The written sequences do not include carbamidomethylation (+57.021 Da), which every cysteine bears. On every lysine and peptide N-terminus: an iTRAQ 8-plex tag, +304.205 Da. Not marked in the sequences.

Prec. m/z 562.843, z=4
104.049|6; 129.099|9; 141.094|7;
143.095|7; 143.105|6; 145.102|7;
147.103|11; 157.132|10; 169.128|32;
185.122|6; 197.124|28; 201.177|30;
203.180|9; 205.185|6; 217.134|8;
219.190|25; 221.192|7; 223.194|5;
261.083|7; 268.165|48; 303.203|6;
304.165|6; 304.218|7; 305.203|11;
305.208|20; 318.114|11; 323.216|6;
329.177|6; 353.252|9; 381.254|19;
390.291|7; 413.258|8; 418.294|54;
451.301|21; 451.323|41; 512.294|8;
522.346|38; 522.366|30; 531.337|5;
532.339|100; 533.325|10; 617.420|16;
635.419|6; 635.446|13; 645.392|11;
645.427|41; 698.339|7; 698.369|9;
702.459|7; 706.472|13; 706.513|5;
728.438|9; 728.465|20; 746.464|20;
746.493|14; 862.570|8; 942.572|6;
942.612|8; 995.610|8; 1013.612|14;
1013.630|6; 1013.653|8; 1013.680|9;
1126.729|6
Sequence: INLTPVALMEGVALAK (confidence 99%)
Modified residues: only the fixed ones
Monoisotopic mass: 2247.3486 Da
Matched intensity: 47%
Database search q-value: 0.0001
Measured neutral mass: 2247.343 Da
Explained peaks: 532.339 [b2], 418.294 [b1], 268.165 [internal PVA], 645.427 [b3], 451.323 [y1], 522.346 [y2], 746.464 [b4], 728.465 [b4-H2O], 617.420 [a3], 635.446 [y3], 706.472 [y4], 318.114 [internal MEG], 862.570 [y6], 995.610 [b7-H2O], 512.294 [internal PVALM], 1013.630 [b7], 1126.729 [b8]

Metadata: The sample analysed here came from Arachis hypogaea. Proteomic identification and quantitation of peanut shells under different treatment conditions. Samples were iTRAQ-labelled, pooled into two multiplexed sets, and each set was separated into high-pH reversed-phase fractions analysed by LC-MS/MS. The sample: run type: fraction series; material: shell; extract: high-pH reversed-phase peptide fraction; itraq channels: mixed treatment conditions. Protein cleavage by trypsin. The mass spectrometer used for acquisition was TripleTOF 5600.